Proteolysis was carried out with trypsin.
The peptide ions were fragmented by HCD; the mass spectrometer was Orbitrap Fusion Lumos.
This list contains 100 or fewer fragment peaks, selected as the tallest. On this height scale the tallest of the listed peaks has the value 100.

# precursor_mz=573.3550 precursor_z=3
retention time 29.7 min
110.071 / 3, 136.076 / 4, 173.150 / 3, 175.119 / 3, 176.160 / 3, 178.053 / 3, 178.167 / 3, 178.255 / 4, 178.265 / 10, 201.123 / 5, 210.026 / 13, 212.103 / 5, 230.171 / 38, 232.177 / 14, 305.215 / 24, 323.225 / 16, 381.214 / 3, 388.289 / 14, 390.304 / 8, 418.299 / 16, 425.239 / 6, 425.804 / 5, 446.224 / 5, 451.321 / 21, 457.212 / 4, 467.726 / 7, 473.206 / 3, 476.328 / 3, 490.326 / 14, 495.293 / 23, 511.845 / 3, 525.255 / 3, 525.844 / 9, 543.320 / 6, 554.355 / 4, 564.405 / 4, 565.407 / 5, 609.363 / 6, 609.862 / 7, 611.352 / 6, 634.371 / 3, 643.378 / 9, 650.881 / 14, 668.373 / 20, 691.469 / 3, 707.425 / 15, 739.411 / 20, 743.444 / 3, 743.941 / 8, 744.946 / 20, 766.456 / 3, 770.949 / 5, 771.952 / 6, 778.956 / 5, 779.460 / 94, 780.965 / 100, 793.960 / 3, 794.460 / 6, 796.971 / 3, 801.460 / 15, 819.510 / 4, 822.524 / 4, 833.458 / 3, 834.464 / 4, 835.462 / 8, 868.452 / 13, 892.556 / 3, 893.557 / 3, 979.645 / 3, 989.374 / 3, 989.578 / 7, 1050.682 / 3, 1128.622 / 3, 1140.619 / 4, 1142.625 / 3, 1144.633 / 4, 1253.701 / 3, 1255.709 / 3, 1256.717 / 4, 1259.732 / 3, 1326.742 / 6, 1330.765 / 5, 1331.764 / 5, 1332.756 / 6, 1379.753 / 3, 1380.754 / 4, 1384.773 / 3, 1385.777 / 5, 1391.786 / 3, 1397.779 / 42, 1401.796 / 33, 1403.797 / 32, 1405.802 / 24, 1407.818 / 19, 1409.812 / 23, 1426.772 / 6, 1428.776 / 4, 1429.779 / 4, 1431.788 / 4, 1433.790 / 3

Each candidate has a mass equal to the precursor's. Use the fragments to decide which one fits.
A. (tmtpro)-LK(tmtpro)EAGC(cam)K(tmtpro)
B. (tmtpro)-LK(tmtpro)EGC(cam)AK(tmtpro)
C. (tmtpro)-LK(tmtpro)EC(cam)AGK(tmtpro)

A, which is (tmtpro)-LK(tmtpro)EAGC(cam)K(tmtpro).

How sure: high
Fragment ions:
| m/z | ion |
|---|---|
| 305.215 | whole tag |
| 451.321 | y_1 |
| 668.373 | y_3 |
| 739.411 | y_4 |
| 418.299 | b_1 |
| 650.881 | y_6^2+ |
| 490.326 | b_3^2+ |
| 868.452 | y_5 |
| 525.844 | b_4^2+ |
| 390.304 | a_1 |
| 611.352 | y_2 |
| 425.804 | b_2^2+ |
| 554.355 | b_5^2+ |
| 634.371 | b_6^2+ |
| 979.645 | b_3 |
| 1050.682 | b_4 |